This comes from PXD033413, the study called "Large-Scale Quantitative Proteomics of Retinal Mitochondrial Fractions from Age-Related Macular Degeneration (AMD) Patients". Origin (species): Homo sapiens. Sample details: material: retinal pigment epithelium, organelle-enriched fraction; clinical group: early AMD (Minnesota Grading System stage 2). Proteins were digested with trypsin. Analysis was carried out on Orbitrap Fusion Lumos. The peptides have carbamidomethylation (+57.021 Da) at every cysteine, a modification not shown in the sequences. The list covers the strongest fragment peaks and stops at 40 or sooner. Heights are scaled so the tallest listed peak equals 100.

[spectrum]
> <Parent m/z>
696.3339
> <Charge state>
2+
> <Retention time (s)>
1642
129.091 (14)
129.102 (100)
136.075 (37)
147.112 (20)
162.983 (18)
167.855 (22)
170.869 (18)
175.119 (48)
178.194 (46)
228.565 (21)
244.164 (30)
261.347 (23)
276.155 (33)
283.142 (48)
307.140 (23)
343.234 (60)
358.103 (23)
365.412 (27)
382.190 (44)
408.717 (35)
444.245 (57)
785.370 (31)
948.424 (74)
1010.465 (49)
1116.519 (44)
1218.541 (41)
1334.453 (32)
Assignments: b8 = 948.424; y4 = 444.245; y9 = 1010.465; b10 = 1116.519; b3 = 382.190; y2 = 276.155; y7 = 785.370
Leading candidate: LMHPQPEDPAKE
Reliability: leaning
Alternatives: nothing close
Measured neutral mass: 1390.653 Da